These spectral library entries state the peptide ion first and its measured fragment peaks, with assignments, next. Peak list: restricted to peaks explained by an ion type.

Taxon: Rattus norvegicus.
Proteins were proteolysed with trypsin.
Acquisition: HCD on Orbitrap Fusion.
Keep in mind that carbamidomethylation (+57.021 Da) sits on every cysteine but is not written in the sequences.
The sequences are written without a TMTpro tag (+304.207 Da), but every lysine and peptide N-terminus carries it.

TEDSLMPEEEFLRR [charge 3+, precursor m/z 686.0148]
120.081 <26> = imm(F) | 157.108 <8> = y1-H2O | 158.092 <9> = y1-NH3 | 173.128 <13> = internal SL-CO | 175.119 <100> = y1 |
199.108 <21> = internal PE-CO | 201.123 <10> = internal SL | 227.102 <27> = internal PE | 296.190 <10> = y4++ | 305.214 <14> = intact tag |
314.193 <7> = y2-NH3 | 356.145 <16> = internal PEE | 360.711 <8> = y5++ | 406.262 <18> = b1 | 425.232 <14> = y6++ |
427.277 <9> = y3-NH3 | 485.188 <13> = internal PEEE | 535.304 <18> = b2 | 538.280 <21> = y8++ | 574.345 <9> = y4-NH3 |
591.372 <9> = y4 | 603.800 <8> = y9++ | 632.256 <8> = internal PEEEF | 650.331 <63> = b3 | 703.388 <6> = y5-NH3 |
703.858 <30> = y11++ | 704.359 <34> = y11++ isotope | 709.368 <8> = a4 | 719.352 <32> = b4-H2O | 737.363 <87> = b4 |
822.452 <22> = a5 | 832.433 <20> = b5-H2O | 849.456 <6> = y6 | 850.447 <39> = b5 | 961.472 <6> = y7-NH3 |
981.487 <13> = b6 | 1058.526 <31> = y8-NH3 | 1075.553 <15> = y8 | 1076.554 <16> = y8 isotope
Match confidence: 0.99

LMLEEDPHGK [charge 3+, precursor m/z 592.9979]
195.088 <5> = internal HG | 207.124 <11> = internal PH-CO | 235.119 <43> = internal PH | 243.134 <3> = internal LE | 292.140 <3> = internal PHG |
305.214 <48> = intact tag | 323.203 <49> = y3++ | 371.730 <5> = y4++ | 390.303 <17> = a1 | 418.298 <37> = b1 |
420.241 <3> = y5-H2O++ | 451.319 <25> = y1 | 508.341 <100> = y2 | 549.339 <33> = b2 | 634.427 <3> = a3 |
645.400 <10> = y3 | 662.423 <16> = b3 | 742.453 <11> = y4 | 763.469 <3> = a4 | 791.465 <10> = b4 |
920.508 <3> = b5 | 1035.534 <15> = b6
Match confidence: 0.99

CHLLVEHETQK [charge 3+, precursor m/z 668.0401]
239.114 <12> = internal EH-CO | 249.098 <38> = internal EH-H2O | 251.150 <7> = internal HL | 267.108 <50> = internal EH | 301.655 <69> = b2++ |
305.214 <32> = intact tag | 348.166 <6> = internal VEH-H2O | 358.197 <76> = b3++ | 366.177 <6> = internal VEH | 378.140 <7> = internal EHE-H2O |
396.151 <8> = internal EHE | 414.739 <42> = b4++ | 437.250 <9> = a1 | 451.320 <69> = y1 | 464.274 <7> = b5++ |
465.245 <46> = b1 | 528.795 <8> = b6++ | 561.367 <6> = y2-H2O | 562.351 <17> = y2-NH3 | 574.309 <18> = a2 |
579.379 <23> = y2 | 602.304 <100> = b2 | 661.846 <6> = b8++ | 662.414 <5> = y3-H2O | 680.425 <53> = y3 |
687.393 <21> = a3 | 715.387 <80> = b3 | 791.458 <10> = y4-H2O | 809.468 <27> = y4 | 828.471 <43> = b4 |
899.542 <9> = a5 | 927.541 <23> = b5 | 946.526 <15> = y5 | 1056.581 <27> = b6 | 1075.568 <6> = y6
Match confidence: 0.99

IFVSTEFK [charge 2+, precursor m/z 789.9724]
120.081 <19> = imm(F) | 305.214 <58> = intact tag | 390.303 <53> = a1 | 418.298 <100> = b1 | 451.320 <55> = y1 |
537.372 <8> = a2 | 565.367 <61> = b2 | 598.388 <29> = y2 | 636.440 <8> = a3 | 664.434 <24> = b3 |
727.431 <11> = y3 | 751.466 <6> = b4 | 828.478 <9> = y4 | 834.504 <8> = b5-H2O | 915.510 <20> = y5 |
953.561 <3> = a6 | 981.557 <12> = b6 | 1014.577 <7> = y6 | 1161.645 <11> = y7
Match confidence: 0.99